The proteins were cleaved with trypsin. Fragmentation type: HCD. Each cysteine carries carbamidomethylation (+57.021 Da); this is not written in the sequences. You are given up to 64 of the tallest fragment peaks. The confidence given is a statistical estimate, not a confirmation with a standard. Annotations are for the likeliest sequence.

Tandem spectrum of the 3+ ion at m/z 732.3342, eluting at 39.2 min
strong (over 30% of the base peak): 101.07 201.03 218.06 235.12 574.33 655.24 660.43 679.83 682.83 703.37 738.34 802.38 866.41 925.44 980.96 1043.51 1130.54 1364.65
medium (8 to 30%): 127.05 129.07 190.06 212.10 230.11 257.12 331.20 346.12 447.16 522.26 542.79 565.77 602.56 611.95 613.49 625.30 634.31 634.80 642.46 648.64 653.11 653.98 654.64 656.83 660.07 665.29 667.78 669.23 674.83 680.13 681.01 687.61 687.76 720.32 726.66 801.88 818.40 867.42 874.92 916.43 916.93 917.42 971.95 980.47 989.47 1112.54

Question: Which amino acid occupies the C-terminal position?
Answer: Lysine [K].

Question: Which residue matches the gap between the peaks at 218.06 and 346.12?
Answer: The spacing comes out at 128.06. That corresponds to glutamine (Q), residue mass 128.06.

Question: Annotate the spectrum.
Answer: immonium Q = 101.07, a2 = 190.06, QT-H2O internal = 212.10, b2 = 218.06, QT internal = 230.11, PH internal = 235.12, QQ internal = 257.12, y3 = 331.20, b3 = 346.12, b4 = 447.16, y9++ = 522.26, y10++ = 565.77, y5 = 574.33, y11-H2O++ = 625.30, y11++ = 634.31, y12++ = 682.83, y6 = 703.37, p-NH3+++ = 726.66, y13-NH3++ = 738.34, y14-H2O++ = 801.88, y14-NH3++ = 802.38, y7 = 818.40, y15-NH3++ = 866.41, y15++ = 874.92, y16-H2O++ = 916.43, y16-NH3++ = 916.93, y16++ = 925.44, y17-H2O++ = 980.47, y17-NH3++ = 980.96, y17++ = 989.47, y9 = 1043.51, y10-H2O = 1112.54, y10 = 1130.54, y12 = 1364.65

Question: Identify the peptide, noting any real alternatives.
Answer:
* GCQTQQQPHSPQN[Deamidated]ESRPSK, 0.98

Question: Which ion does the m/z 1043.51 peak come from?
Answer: m/z 1043.51 is y9: the last 9 residues (PQNESRPSK), charge 1+.

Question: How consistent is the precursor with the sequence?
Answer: Against the calculated m/z of 732.3347, the error is -0.6 ppm.